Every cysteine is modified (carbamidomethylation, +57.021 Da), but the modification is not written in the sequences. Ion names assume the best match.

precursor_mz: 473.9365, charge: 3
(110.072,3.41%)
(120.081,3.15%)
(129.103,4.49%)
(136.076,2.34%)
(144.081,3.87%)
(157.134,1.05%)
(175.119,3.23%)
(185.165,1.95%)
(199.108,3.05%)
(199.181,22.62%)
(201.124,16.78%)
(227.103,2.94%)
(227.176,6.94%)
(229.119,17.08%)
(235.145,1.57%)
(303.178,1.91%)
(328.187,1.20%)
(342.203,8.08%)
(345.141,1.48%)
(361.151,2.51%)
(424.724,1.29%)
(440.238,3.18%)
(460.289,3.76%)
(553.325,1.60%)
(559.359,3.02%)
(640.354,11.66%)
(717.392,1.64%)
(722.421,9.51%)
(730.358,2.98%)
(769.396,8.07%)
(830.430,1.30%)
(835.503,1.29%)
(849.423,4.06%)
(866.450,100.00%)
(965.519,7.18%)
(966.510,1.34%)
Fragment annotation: [(175.12, "y1 +R"), (303.18, "y2 +Q"), (440.24, "y3 +H"), (553.33, "y4 +L"), (640.35, "y5 +S"), (769.40, "y6 +E"), (866.45, "y7 +P"), (965.52, "y8 +V"), (227.18, "b2 +IL"), (342.20, "b3 +D"), (849.42, "y7-NH3"), (424.72, "y7-H2O 2+"), (199.18, "a2"), (199.11, "int. PE-CO"), (201.12, "int. SL"), (227.10, "int. PE"), (229.12, "int. LD"), (328.19, "int. DIV"), (110.07, "imm H")]
Peptide matches:
1. ILDIVPESLHQR	99%
Mods: none; Monoisotopic mass: 1418.7882 Da; Error: -0.3 ppm; Intensity explained: 83%; Measured neutral mass: 1418.788 Da

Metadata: Sample organism: Enterobacter cloacae. Sample conditions: strain: ATCC 23355; material: cell lysate; extract: streptavidin enrichment of click-labelled proteins. Protease used: trypsin. The spectra were recorded on Q Exactive Plus. Processing: isotope clusters collapsed and converted to charge 1; other peaks left as measured.